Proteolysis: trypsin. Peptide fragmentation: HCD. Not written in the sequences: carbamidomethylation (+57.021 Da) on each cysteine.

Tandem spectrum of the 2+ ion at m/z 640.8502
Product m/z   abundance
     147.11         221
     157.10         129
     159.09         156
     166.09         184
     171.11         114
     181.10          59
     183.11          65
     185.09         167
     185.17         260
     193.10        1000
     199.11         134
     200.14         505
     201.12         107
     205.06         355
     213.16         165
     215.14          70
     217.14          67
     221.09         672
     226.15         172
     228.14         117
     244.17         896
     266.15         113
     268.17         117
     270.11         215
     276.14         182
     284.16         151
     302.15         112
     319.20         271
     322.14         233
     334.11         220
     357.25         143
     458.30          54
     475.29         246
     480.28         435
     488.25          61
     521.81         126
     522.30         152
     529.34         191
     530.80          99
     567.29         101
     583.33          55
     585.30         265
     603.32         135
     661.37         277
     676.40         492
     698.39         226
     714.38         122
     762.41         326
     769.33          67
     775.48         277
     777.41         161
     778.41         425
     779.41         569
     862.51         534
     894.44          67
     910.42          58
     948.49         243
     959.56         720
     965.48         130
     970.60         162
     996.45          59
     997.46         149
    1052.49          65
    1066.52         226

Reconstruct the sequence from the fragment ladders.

Precursor: m/z 640.8502; charge: 2+; neutral mass: 1279.686 Da.

y series, read from the C-terminus, starting from water plus a proton (19.018):
y1 147.11: +128.09 = K
y2 244.17: +97.06 = P
y3 357.25: +113.08 = L/I
y4 458.30: +101.05 = T
y5 529.34: +71.04 = A
y6 676.40: +147.06 = F
y7 775.48: +99.08 = V
y8 862.51: +87.03 = S
y9 959.56: +97.05 = P
Step from the final y ion to the whole peptide (MH+): 321.13 = an unassigned stretch

b ladder from the N-terminus, baseline proton = 1.007:
b2 221.09: +220.08 = maybe G + Y; order not shown
b3 322.14: +101.05 = T

From these steps alone: (220.08 Da)TPSVFATLPK. Leu and Ile weigh the same, so both are written L.

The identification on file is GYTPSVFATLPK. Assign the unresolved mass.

220.08 Da is GY, whose residues add up to 220.085.
Whole peptide: calculated 1279.681 Da, measured 1279.686.

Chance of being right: 99%
Matched peaks: 147.11 = y1; 157.10 = internal-PS-CO; 171.11 = internal-TP-CO; 181.10 = internal-TP-H2O; 185.09 = internal-PS; 193.10 = a2; 199.11 = internal-TP; 215.14 = internal-TL; 221.09 = b2; 226.15 = y2-H2O; 244.17 = y2; 266.15 = internal-PSV-H2O; 284.16 = internal-PSV; 322.14 = b3; 357.25 = y3; 458.30 = y4; 480.28 = y9^2; 521.81 = y10-H2O^2; 522.30 = y10-H2O^2 M+1; 529.34 = y5; 530.80 = y10^2; 603.32 = y11-H2O^2; 676.40 = y6; 775.48 = y7; 862.51 = y8; 959.56 = y9
Likely co-fragmented peptide: M[Oxidation]GEWTWGVTAK [z=2] - 205.06 = b2; 319.20 = y3; 334.11 = b3; 475.29 = y5; 661.37 = y6; 762.41 = y7; 948.49 = y8